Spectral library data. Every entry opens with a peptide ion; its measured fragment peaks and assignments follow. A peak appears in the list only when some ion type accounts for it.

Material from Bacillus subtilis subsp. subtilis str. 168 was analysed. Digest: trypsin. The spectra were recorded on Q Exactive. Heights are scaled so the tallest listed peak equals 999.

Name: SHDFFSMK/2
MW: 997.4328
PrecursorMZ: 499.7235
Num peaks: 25
104.053 202 immonium M
110.072 416 immonium H
120.081 862 immonium F
129.103 555 y1-H2O+
130.087 537 y1-NH3+
147.113 635 y1+
197.104 290 a2+
207.088 71 b2-H2O+
225.099 999 b2+
235.108 43 internal-FS
253.094 84 internal-HD
263.102 81 internal-DF
278.154 200 y2+
322.114 82 b3-H2O+
340.126 272 b3+
365.185 171 y3+
410.169 57 internal-DFF
487.196 97 b4+
512.254 68 y4+
606.267 57 a5+
634.263 61 b5+
659.320 161 y5+
703.282 72 b6-H2O+
721.291 75 b6+
774.347 351 y6+
Est. probability: 0.99

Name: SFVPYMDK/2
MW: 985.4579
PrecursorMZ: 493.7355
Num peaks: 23
120.081 336 immonium F
129.102 270 y1-H2O+
130.087 41 y1-NH3+
136.076 99 immonium Y
147.113 82 y1+
169.134 19 internal-VP-CO
197.128 29 internal-VP
207.113 999 a2+
219.150 121 internal-FV-CO
233.130 100 internal-PY-CO
235.108 468 b2+
244.130 26 y2-H2O+
247.143 37 internal-FV
261.124 172 internal-PY
262.140 82 y2+
327.156 19 y5++
334.177 21 b3+
392.164 40 internal-PYM
393.180 156 y3+
507.192 79 internal-PYMD
556.242 50 y4+
653.297 300 y5+
752.374 97 y6+
Est. probability: 0.99

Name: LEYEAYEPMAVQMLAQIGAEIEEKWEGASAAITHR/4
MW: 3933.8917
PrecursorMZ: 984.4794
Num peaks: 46
101.072 72 immonium Q
104.053 89 immonium M
136.076 400 immonium Y
175.119 179 y1+
185.128 79 internal-LA
201.106 70 internal-PM-CO
215.139 275 a2+
228.135 100 internal-VQ
229.100 93 internal-PM
243.134 441 b2+
258.109 65 internal-GAE
265.118 99 internal-EY-CO
293.113 328 internal-EY
300.137 245 internal-PMA
364.150 274 internal-YEA
399.207 161 internal-PMAV
406.198 155 b3+
413.225 181 y3+
527.266 117 internal-PMAVQ
535.240 111 b4+
597.346 70 y5+
606.275 126 b5+
658.306 73 internal-PMAVQM
668.388 125 y6+
755.417 118 y7+
769.340 156 b6+
883.475 354 y9+
898.383 202 b7+
1012.513 375 y10+
1013.182 138 y28+++
1190.620 160 y22++
1197.503 76 b10+
1198.593 367 y11+
1296.581 107 b11+
1311.650 67 y24-NH3++
1326.682 68 y12+
1697.856 80 y15+
1826.900 104 y16+
1897.928 131 y17+
1954.962 999 y18+
2068.044 515 y19+
2179.083 236 y20-NH3+
2196.101 259 y20+
2267.143 718 y21+
2511.271 452 y23+
2639.323 394 y24+
Est. probability: 0.99